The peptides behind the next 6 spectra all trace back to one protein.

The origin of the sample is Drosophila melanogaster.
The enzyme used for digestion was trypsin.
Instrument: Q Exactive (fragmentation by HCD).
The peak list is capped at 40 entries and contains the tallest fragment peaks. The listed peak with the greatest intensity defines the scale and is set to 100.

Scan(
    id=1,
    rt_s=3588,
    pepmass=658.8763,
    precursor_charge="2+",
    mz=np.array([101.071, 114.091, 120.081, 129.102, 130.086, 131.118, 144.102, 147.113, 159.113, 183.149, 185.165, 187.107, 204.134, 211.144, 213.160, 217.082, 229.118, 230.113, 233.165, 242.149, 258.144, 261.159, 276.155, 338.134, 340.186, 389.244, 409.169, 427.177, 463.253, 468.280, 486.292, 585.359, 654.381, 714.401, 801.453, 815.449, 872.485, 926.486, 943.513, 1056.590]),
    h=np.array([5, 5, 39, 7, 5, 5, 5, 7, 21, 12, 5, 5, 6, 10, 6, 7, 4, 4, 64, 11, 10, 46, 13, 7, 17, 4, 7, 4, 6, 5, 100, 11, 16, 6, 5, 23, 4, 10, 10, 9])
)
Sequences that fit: {"IFLQTEVPLEK": "99%"}
Assigned peaks:
* 101.07 = imm. Q
* 120.08 = imm. F
* 129.10 = y1-H2O
* 130.09 = y1-NH3
* 147.11 = y1
* 183.15 = internal PL-CO
* 211.14 = internal PL
* 229.12 = internal EV
* 230.11 = internal QT
* 233.17 = a2
* 242.15 = internal LQ
* 258.14 = y2-H2O
* 261.16 = b2
* 276.16 = y2
* 340.19 = internal PLE
* 463.25 = y8-H2O^2
* 468.28 = y4-H2O
* 486.29 = y4
* 585.36 = y5
* 714.40 = y6
* 815.45 = y7
* 926.49 = y8-NH3
* 943.51 = y8
* 1056.59 = y9

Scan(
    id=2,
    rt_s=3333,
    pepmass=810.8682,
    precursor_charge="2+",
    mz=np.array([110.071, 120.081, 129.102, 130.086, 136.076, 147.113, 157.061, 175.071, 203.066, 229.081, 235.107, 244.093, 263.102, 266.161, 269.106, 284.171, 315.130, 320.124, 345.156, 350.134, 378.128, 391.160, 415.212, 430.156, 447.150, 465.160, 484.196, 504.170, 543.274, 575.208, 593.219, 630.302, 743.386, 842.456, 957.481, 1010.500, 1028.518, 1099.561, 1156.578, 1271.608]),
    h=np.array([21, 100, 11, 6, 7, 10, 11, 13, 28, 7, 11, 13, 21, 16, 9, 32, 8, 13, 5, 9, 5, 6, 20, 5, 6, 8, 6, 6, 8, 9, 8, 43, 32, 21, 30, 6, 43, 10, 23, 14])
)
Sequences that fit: {"SDFDGAADVISQMHK": "99%"}
Assigned peaks:
* 110.07 = imm. H
* 120.08 = imm. F
* 129.10 = y1-H2O
* 130.09 = y1-NH3
* 147.11 = y1
* 175.07 = a2
* 203.07 = b2
* 235.11 = internal DF-CO
* 244.09 = internal DGA
* 263.10 = internal DF
* 266.16 = y2-H2O
* 269.11 = internal MH
* 284.17 = y2
* 315.13 = internal DGAA
* 320.12 = internal FDG
* 350.13 = b3
* 378.13 = internal DFD
* 391.16 = internal FDGA
* 415.21 = y3
* 447.15 = b4-H2O
* 465.16 = b4
* 484.20 = internal SQMH
* 504.17 = b5-H2O
* 543.27 = y4
* 575.21 = b6-H2O
* 593.22 = b6
* 630.30 = y5
* 743.39 = y6
* 842.46 = y7
* 957.48 = y8
* 1010.50 = y9-H2O
* 1028.52 = y9
* 1099.56 = y10
* 1156.58 = y11
* 1271.61 = y12

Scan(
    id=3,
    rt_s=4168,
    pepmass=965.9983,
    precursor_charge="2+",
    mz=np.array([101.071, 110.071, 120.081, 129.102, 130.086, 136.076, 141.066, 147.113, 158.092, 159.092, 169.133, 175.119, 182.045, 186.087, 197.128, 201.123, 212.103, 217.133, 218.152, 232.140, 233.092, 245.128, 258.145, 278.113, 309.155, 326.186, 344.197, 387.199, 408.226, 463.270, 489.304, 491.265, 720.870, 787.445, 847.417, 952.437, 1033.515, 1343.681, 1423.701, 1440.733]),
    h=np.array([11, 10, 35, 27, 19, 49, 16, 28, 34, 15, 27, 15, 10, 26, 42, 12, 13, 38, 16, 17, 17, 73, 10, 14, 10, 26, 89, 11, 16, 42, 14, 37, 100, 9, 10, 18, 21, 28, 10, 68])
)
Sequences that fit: {"FPVFPPNVSVENDASLAK": "99%"}
Assigned peaks:
* 120.08 = imm. F
* 129.10 = y1-H2O
* 130.09 = y1-NH3
* 147.11 = y1
* 169.13 = internal PV-CO
* 197.13 = internal PV
* 201.12 = y2-NH3
* 212.10 = internal PN
* 217.13 = a2
* 218.15 = y2
* 245.13 = b2
* 309.16 = internal PPN
* 326.19 = b3-H2O
* 344.20 = b3
* 408.23 = internal PPNV
* 463.27 = a4
* 489.30 = y5
* 491.27 = b4
* 720.87 = y14^2
* 847.42 = y8
* 1033.52 = y10
* 1343.68 = y13
* 1423.70 = y14-NH3
* 1440.73 = y14

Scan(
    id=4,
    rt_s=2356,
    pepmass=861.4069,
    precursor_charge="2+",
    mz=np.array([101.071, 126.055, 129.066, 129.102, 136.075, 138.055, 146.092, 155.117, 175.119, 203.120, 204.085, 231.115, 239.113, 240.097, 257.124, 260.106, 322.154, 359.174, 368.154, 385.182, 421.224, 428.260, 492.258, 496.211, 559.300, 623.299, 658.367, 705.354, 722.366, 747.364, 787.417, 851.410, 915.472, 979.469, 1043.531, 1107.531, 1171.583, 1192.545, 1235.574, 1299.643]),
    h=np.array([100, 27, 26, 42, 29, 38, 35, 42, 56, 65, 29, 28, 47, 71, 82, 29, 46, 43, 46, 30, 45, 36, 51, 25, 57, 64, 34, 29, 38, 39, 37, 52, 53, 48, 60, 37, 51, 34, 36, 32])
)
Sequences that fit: {"VMQQQQQEVMAVM(+15.99)R": "99%"}
Assigned peaks:
* 101.07 = imm. Q
* 175.12 = y1
* 203.12 = a2
* 231.12 = b2
* 322.15 = y2
* 359.17 = b3
* 385.18 = internal QQQ
* 421.22 = y3
* 428.26 = y4-CH4SO
* 492.26 = y4
* 559.30 = y5-CH4SO
* 623.30 = y5
* 658.37 = y6-CH4SO
* 722.37 = y6
* 787.42 = y7-CH4SO
* 851.41 = y7
* 915.47 = y8-CH4SO
* 979.47 = y8
* 1043.53 = y9-CH4SO
* 1107.53 = y9
* 1171.58 = y10-CH4SO
* 1235.57 = y10
* 1299.64 = y11-CH4SO

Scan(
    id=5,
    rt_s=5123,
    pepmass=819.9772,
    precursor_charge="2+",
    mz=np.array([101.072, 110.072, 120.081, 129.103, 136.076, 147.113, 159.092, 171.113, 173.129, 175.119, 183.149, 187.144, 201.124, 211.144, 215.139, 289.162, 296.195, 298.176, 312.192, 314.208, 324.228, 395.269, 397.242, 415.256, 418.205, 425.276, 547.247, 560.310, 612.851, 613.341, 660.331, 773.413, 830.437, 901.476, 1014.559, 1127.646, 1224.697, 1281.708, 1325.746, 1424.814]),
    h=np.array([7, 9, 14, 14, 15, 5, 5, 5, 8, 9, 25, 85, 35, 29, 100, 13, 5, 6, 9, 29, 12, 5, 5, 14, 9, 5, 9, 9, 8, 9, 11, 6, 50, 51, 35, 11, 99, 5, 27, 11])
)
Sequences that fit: {"TLVTPLLAGLLEENR": "99%"}
Assigned peaks:
* 171.11 = internal GL
* 173.13 = internal VT-CO
* 175.12 = y1
* 183.15 = internal PL-CO
* 187.14 = a2
* 201.12 = internal VT
* 211.14 = internal PL
* 215.14 = b2
* 289.16 = y2
* 296.20 = b3-H2O
* 298.18 = internal VTP
* 312.19 = internal TPL
* 314.21 = b3
* 324.23 = internal PLL
* 395.27 = internal PLLA
* 397.24 = b4-H2O
* 415.26 = b4
* 418.21 = y3
* 425.28 = internal TPLL
* 547.25 = y4
* 612.85 = y11^2
* 660.33 = y5
* 773.41 = y6
* 830.44 = y7
* 901.48 = y8
* 1014.56 = y9
* 1127.65 = y10
* 1224.70 = y11
* 1325.75 = y12
* 1424.81 = y13

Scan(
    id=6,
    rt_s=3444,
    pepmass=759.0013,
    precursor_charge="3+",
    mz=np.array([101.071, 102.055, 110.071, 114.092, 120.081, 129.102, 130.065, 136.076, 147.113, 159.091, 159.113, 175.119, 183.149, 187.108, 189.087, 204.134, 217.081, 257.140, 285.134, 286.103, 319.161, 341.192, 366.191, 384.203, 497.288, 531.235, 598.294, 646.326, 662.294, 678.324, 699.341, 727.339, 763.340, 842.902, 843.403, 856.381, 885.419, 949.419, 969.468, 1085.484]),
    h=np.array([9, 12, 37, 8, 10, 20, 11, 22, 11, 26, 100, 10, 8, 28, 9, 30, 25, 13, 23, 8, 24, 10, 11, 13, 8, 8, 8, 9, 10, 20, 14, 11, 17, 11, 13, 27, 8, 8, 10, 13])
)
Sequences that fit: {"HFVIDDELNDQWTSSM(+15.99)HGK": "90%"}
Assigned peaks:
* 101.07 = imm. Q
* 102.06 = imm. E
* 110.07 = imm. H
* 120.08 = imm. F
* 129.10 = y1-H2O
* 147.11 = y1
* 159.09 = imm. W
* 187.11 = y2-NH3
* 189.09 = internal TS
* 204.13 = y2
* 257.14 = a2
* 285.13 = b2
* 341.19 = y3
* 366.19 = b3-H2O
* 384.20 = b3
* 497.29 = b4
* 598.29 = y6-CH4SO
* 662.29 = y6
* 699.34 = a6
* 727.34 = b6
* 763.34 = y7
* 856.38 = b7
* 885.42 = y8-CH4SO
* 949.42 = y8
* 969.47 = b8

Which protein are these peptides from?
SD10041p (IKKepsilon, Q86PE7).

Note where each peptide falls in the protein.
TLVTPLLAGLLEENR (277-291), IFLQTEVPLEK (341-351), FPVFPPNVSVENDASLAK (404-421), SDFDGAADVISQMHK (508-522), HFVIDDELNDQWTSSMHGK (523-541), VMQQQQQEVMAVMR (685-698).

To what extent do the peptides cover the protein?
13%, that is 92 of 720 residues.